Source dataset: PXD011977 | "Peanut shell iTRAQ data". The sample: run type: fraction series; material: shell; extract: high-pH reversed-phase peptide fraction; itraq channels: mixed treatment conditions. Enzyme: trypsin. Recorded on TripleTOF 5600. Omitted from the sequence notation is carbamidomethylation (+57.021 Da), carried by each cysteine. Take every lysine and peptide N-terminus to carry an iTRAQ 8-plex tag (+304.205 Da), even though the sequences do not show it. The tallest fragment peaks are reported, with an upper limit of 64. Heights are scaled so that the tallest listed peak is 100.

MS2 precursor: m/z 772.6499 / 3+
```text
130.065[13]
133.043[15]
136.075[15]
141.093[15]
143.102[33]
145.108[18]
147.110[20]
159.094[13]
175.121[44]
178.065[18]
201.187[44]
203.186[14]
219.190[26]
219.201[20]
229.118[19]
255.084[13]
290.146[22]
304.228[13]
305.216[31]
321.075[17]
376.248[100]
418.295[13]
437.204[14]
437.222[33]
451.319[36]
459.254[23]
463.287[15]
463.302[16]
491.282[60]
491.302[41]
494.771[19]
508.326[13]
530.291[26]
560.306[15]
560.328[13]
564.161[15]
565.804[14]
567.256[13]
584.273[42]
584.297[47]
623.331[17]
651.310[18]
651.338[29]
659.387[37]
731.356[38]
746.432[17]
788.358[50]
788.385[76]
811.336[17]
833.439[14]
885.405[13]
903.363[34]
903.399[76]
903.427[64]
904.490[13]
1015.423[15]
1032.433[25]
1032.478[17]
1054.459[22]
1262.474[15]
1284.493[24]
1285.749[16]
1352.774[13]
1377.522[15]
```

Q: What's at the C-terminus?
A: That is arginine (R).

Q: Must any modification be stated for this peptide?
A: Yes, it carries deamidation on N9.

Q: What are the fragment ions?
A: 175.121 y1, 290.146 y2, 437.222 y3, 584.273 y4, 731.356 y5, 788.385 y6, 903.399 y7, 1032.433 y8, 1262.474 y10, 1377.522 y11, 491.282 b1, 651.310 b2, 1054.459 b5, 1284.493 b7, 567.256 y4-NH3, 885.405 y7-H2O, 1015.423 y8-NH3, 463.302 a1, 623.331 a2, 133.043 imm C(cam), 159.094 imm W

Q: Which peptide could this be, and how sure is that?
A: WCCQDDDEN(+0.98)GFFFDR [99%]